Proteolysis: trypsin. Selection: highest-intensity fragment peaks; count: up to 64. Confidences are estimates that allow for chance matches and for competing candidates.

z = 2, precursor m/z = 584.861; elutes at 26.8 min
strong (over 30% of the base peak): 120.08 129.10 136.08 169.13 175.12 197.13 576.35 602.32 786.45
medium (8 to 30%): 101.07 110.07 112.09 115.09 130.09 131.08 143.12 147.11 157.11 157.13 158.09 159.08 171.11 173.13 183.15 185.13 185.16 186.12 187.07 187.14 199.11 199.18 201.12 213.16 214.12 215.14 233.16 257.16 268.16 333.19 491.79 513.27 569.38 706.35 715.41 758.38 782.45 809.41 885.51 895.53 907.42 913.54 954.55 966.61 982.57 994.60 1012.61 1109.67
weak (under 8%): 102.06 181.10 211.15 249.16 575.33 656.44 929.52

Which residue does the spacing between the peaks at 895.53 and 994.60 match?
The spacing of 99.07 matches valine (V), whose residue mass is 99.07.

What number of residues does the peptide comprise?
11 amino acid residues.

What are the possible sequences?
RVAGEVLGLVR, 99%

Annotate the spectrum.
ion	m/z
imm(E)	102.06
imm(R-NH3)	112.09
y1-H2O	157.11
y1-NH3	158.09
y1	175.12
y2-NH3	257.16
b5	513.27
prec-NH3²⁺	576.35
y6	656.44
b8	782.45
b9	895.53
y9	913.54
a10	966.61
b10	994.60
y10	1012.61

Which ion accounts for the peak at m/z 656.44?
m/z 656.44 corresponds to y6, i.e. the last 6 residues (VLGLVR), charge 1+.

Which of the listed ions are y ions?
y1, y6, y9 and y10.

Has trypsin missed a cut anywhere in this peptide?
1 in total, after R1.